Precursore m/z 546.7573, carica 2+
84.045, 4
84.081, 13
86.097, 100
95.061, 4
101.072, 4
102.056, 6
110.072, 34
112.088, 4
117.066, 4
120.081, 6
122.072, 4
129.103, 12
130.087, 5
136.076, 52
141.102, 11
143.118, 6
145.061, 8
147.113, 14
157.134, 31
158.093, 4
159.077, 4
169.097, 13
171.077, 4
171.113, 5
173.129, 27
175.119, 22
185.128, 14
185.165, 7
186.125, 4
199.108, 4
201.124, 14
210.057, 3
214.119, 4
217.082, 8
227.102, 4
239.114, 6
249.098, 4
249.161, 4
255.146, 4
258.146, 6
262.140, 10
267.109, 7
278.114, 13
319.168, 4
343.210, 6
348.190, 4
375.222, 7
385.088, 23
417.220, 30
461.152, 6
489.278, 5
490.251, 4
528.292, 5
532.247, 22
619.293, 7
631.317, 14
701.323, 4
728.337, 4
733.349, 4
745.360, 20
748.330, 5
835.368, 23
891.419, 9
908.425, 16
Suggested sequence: SGLSEEDLDK
Certainty: secure
PTMs: none
Formula: C44H73N11O21
Mass error: +1.6 ppm
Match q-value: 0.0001
Protein's organism: Caenorhabditis elegans
Neutral mass: 1091.500 Da
Order taken from the database: S1-G2
Interpreted peaks: 147.11 y1 +K, 262.14 y2 +D, 375.22 y3 +L, 490.25 y4 +D, 619.29 y5 +E, 748.33 y6 +E, 835.37 y7 +S, 145.06 b2 +SG, 258.15 b3 +L, 129.10 y1-H2O, 130.09 y1-NH3, 117.07 a2, 461.15 internal-SEED, 84.05 imm. E-H2O, 84.08 imm. K-NH3, 86.10 imm. L/I, 102.06 imm. E

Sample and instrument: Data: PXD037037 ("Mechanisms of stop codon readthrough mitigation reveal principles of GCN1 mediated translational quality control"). Species listed for the study: Caenorhabditis elegans and Homo sapiens. Proteins were cut into peptides with trypsin. Spectra from Q Exactive HF, fragmentation method HCD.